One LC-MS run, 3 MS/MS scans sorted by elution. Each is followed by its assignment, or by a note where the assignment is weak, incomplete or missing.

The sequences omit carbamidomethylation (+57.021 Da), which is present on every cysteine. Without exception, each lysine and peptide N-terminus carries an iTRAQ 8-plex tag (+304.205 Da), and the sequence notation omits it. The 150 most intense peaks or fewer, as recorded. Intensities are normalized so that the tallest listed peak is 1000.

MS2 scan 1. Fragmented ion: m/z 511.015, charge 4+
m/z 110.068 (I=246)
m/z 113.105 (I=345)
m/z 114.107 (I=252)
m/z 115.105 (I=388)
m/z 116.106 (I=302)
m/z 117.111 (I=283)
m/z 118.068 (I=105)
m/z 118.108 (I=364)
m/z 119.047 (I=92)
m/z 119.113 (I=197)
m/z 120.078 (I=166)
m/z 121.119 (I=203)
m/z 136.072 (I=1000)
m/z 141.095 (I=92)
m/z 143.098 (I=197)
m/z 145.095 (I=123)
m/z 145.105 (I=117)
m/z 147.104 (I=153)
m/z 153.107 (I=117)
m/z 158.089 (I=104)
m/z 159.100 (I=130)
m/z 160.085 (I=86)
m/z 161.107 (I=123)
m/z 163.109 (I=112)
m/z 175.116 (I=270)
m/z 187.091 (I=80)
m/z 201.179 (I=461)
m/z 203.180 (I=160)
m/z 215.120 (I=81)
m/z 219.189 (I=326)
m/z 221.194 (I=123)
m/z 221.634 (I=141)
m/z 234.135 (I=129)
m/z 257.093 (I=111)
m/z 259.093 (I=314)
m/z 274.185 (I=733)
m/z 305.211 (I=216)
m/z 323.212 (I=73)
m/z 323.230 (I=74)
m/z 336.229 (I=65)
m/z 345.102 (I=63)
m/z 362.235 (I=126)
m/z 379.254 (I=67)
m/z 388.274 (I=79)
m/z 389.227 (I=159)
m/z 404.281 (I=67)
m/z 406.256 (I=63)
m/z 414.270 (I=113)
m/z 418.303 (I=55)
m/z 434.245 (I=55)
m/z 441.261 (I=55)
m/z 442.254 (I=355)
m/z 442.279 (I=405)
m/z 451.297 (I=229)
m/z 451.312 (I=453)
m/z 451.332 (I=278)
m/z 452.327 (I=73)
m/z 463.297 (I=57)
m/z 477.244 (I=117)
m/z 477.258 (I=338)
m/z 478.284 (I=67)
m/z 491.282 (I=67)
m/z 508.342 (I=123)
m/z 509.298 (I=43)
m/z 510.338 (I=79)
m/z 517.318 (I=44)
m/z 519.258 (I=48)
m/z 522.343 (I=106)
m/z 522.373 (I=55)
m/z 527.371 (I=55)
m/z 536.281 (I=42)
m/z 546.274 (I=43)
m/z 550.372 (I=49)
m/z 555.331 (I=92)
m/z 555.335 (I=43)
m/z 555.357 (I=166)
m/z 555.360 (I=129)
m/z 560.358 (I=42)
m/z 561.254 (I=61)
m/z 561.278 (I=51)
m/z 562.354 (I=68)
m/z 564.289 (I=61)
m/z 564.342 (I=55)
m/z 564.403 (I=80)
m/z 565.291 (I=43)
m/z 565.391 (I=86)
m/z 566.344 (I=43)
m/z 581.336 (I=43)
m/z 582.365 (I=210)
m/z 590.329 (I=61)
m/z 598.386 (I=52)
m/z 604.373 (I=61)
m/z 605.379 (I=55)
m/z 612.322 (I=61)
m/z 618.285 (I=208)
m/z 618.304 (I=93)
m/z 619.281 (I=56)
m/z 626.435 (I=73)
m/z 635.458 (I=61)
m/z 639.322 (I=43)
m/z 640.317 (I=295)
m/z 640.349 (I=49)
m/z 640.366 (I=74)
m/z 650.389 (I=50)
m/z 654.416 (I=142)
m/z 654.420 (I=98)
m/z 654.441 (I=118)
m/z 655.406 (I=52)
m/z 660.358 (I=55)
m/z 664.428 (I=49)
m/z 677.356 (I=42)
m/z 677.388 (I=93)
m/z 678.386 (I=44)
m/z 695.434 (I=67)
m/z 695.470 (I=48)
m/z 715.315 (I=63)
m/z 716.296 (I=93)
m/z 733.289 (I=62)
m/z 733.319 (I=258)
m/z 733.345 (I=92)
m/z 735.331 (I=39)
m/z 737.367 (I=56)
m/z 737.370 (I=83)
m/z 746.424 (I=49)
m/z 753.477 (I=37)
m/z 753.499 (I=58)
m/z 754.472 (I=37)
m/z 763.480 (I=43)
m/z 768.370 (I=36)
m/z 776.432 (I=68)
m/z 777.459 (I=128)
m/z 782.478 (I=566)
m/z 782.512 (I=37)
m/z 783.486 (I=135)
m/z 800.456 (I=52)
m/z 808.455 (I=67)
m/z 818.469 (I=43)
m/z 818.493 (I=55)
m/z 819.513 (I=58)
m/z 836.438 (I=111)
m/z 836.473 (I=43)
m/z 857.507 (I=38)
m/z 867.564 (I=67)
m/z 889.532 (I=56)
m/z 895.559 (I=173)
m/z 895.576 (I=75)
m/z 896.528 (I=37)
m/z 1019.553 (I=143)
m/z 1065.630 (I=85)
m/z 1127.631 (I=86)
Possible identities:
* HIVQIYSYN[+0.9840]GGDDVR - 0.75
* HIVQIYSYNGGDDVR isolated at M+1 - 0.15
The 1 Da shift has two readings: isotope or deamidation.
Peak identities for the first candidate: y1 +R 175.116; y2 +V 274.185; y5 +GDD 561.254; y6 +G 618.285; y7 +N[+0.9840] 733.319; b1 +H 442.279; b1(2+) 221.634; b2 +I 555.357; b3 +V 654.420; b4 +Q 782.478; b5 +I 895.559; y1-NH3 158.089; y7-H2O 715.315; y7-NH3 716.296; y13-NH3(2+) 735.331; b7-H2O 1127.631; a1 414.270; a3 626.435; a5 867.564; internal-N[+0.9840]GGD 345.102; imm(H) 110.068; tag ion 305.211; tag reporter 113.105; tag reporter 114.107; tag reporter 115.105; tag reporter 116.106; tag reporter 117.111; tag reporter 118.108; tag reporter 119.113; tag reporter 121.119; b4 isotope 783.486

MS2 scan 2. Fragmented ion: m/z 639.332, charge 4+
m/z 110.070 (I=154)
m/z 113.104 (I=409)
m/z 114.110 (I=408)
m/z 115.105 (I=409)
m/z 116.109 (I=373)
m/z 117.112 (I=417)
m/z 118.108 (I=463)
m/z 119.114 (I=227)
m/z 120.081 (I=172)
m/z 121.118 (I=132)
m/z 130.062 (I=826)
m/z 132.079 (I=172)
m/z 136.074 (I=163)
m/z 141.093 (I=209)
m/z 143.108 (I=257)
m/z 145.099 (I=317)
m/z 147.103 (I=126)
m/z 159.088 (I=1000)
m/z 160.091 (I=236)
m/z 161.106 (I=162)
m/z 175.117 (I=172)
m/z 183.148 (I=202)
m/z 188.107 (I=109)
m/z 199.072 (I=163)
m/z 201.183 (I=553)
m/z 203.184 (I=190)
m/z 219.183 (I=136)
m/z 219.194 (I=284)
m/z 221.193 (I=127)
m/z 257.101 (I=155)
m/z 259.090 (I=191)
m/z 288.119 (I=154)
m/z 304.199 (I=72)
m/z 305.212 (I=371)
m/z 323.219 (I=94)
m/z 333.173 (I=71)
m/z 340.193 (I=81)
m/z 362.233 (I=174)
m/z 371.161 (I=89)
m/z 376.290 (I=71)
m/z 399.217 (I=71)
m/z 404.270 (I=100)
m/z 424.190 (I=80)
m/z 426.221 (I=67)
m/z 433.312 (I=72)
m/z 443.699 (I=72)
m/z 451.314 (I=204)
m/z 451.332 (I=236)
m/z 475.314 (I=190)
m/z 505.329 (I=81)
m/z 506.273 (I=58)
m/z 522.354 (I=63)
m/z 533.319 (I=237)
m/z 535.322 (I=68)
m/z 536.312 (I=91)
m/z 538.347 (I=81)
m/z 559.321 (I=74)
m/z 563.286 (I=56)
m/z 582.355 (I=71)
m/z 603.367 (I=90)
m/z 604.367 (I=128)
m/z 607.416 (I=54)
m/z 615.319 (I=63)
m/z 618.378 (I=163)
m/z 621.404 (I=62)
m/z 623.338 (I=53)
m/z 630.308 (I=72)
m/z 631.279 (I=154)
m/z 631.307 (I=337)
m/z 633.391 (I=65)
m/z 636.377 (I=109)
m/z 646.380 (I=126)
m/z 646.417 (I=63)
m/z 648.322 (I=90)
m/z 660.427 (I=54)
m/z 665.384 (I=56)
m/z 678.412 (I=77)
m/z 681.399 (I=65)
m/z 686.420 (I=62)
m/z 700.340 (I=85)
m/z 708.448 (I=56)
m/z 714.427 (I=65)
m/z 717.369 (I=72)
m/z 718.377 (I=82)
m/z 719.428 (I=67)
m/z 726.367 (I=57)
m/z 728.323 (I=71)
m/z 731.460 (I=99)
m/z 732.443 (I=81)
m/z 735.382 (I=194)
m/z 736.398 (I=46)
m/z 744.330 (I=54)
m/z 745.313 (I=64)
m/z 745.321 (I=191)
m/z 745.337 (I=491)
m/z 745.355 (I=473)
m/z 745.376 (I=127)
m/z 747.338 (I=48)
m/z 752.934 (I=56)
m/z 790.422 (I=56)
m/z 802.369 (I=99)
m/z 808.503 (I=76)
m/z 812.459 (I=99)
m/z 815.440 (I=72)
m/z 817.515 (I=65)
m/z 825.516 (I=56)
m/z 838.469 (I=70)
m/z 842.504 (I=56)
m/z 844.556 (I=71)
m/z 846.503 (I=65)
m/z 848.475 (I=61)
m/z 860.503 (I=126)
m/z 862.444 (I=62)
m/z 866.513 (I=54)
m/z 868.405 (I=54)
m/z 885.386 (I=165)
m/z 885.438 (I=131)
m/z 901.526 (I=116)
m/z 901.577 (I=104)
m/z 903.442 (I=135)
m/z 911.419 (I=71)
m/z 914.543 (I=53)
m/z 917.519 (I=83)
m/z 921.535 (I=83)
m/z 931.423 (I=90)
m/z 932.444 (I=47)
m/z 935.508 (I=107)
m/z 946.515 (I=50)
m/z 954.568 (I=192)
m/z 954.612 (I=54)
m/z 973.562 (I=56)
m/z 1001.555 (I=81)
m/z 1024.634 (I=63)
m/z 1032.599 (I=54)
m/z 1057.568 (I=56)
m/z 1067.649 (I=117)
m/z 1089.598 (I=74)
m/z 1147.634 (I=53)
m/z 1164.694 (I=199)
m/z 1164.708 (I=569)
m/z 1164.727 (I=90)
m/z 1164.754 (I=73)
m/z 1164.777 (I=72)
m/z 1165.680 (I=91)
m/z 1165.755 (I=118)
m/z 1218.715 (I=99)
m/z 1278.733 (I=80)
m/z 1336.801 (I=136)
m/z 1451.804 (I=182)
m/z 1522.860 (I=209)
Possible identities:
* GD[-18.0106]GDNWTADTAPIEAFKR - 0.45
* GDGD[-18.0106]NWTADTAPIEAFKR - 0.45
Positional isomers that this scan does not fully resolve.
Peak identities for the first candidate: y1 +R 175.117; y2 +K 607.416; y4 +AF 825.516; y5 +E 954.568; y6 +I 1067.649; y7 +P 1164.708; y8(2+) +A 618.378; y9 +T 1336.801; y10 +D 1451.804; y11 +A 1522.860; y12(2+) +T 812.459; b1 +G 362.233; b4 +D[-18.0106]GD 631.307; b5 +N 745.337; b6 +W 931.423; y4-NH3 808.503; y8-NH3 1218.715; y11-H2O(2+) 752.934; b5-NH3 728.323; tag ion 305.212; tag reporter 113.104; tag reporter 114.110; tag reporter 115.105; tag reporter 116.109; tag reporter 117.112; tag reporter 118.108; tag reporter 119.114; tag reporter 121.118

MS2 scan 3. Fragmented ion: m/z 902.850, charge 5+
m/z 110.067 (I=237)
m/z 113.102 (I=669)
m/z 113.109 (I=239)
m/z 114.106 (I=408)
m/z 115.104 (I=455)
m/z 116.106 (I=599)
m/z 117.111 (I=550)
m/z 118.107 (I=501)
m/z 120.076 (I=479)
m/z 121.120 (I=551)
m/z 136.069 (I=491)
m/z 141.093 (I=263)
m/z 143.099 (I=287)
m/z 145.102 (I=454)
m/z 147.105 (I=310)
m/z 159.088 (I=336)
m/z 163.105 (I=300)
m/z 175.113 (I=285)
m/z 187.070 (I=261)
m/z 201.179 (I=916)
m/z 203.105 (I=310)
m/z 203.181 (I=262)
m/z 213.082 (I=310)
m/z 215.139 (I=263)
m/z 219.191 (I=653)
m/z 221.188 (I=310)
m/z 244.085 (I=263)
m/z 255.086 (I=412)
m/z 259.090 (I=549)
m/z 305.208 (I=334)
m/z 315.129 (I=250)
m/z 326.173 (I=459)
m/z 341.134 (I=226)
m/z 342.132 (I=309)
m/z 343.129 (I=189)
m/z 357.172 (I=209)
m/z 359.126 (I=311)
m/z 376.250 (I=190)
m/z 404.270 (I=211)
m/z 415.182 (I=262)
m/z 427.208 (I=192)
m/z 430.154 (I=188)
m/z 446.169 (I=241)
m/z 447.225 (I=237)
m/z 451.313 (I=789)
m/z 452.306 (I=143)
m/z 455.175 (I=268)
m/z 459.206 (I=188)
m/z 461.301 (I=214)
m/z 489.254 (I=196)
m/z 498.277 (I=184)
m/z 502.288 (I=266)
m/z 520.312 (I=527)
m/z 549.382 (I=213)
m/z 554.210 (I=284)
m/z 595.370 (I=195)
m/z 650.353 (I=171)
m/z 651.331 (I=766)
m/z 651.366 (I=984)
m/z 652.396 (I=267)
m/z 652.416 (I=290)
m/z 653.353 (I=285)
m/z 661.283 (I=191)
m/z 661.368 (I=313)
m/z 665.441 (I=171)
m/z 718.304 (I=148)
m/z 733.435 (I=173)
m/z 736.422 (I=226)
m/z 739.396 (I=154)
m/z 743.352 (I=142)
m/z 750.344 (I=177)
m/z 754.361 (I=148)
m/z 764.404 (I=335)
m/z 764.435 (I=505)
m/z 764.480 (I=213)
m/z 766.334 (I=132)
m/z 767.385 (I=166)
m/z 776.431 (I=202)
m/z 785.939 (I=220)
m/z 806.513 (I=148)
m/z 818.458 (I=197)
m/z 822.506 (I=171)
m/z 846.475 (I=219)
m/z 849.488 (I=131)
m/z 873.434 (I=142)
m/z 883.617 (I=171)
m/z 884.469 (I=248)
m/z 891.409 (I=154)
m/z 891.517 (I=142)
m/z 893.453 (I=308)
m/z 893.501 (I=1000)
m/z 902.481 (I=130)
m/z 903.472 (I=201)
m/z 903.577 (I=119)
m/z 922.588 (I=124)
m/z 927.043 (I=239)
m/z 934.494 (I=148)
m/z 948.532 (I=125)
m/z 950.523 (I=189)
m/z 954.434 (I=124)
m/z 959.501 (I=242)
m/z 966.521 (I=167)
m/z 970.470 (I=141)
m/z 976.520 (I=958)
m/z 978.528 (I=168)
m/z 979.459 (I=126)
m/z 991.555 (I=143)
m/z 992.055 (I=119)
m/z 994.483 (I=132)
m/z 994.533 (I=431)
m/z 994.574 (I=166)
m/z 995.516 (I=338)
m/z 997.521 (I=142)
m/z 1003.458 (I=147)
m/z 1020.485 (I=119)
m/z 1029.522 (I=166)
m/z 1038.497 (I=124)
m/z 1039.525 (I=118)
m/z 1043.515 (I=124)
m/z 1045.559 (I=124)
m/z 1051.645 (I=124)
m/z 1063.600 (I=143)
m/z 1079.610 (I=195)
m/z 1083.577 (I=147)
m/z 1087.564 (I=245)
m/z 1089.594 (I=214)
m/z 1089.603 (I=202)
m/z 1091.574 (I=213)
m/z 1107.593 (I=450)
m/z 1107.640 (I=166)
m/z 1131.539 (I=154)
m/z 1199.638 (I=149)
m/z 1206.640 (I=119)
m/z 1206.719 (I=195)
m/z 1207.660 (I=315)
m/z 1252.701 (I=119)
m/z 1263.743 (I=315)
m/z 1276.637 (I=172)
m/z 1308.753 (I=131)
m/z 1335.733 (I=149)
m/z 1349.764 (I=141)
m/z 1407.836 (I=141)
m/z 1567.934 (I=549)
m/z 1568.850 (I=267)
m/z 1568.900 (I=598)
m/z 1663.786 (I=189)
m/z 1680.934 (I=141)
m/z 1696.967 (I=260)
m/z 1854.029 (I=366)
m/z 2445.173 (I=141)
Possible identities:
* SQMIETIVELDDQAMENYLEGVEPDEETIKK isolated at M+1 - 0.45
* SQMIETIVELDDQAMEN[+0.9840]YLEGVEPDEETIKK - 0.35
* SQMIETIVELDDQ[+0.9840]AMENYLEGVEPDEETIKK - 0.10
The 1 Da shift has two readings: isotope or deamidation.
Peak identities for the first candidate: y1 +K 451.313; y2 +K 883.617; y4(2+) +TI 549.382; y8 1567.934; y9 +E 1696.967; y11(2+) +GV 927.043; y12(2+) +E 991.555; y12(3+) 661.368; b2 +SQ 520.312; b4 +MI 764.435; b5 +E 893.453; b6 +T 994.533; b7 +I 1107.593; b9 +VE 1335.733; b2-H2O 502.288; b6-H2O 976.520; b7-H2O 1089.594; a7 1079.610; internal-VEP 326.173; internal-EPD 342.132; internal-EGVE 415.182; tag reporter 113.102; tag reporter 113.109; tag reporter 114.106; tag reporter 115.104; tag reporter 116.106; tag reporter 117.111; tag reporter 118.107; tag reporter 121.120; y12(2+) isotope 992.055

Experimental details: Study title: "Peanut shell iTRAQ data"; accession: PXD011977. Organism(s): Arachis hypogaea. Sample conditions: run type: fraction series; material: shell; extract: high-pH reversed-phase peptide fraction; itraq channels: mixed treatment conditions. Digestion of the proteins employed trypsin. Spectra were acquired on TripleTOF 5600.